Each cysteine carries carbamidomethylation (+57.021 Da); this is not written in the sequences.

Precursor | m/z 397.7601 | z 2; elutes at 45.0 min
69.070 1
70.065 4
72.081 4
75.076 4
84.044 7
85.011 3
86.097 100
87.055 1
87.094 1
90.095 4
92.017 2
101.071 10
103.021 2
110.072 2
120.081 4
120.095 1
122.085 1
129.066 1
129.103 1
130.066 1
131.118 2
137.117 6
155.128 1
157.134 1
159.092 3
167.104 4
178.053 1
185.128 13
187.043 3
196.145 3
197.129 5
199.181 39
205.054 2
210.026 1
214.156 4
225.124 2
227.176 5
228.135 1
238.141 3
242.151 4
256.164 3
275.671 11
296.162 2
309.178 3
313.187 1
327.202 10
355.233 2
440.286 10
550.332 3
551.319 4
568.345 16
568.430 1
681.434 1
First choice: LIQIAAR[+10.0083]
P(correct): 99%
Competing matches: -
Precursor mass error: +0.9 ppm
Share of listed intensity explained: 71%
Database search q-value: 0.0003
Fragment annotation:
imm. Q-NH3 84.044
imm. L/I 86.097
imm. Q 101.071
y1 185.128
a2 199.181
int(IQ-CO) 214.156
b2 227.176
int(IQ) 242.151
y2 256.164
int(QIA) 313.187
y3 327.202
b3 355.233
y4 440.286
y5-NH3 551.319
y5 568.345
y6 681.434

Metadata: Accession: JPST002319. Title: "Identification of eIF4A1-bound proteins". organism=Homo sapiens. Conditions of this sample: strain: HEK293; material: cells; extract: streptavidin pulldown; silac mix: light naive cells vs heavy SBP-tagged eIF4A1-expressing cells. Proteolysis: trypsin. The instrument used was Q Exactive.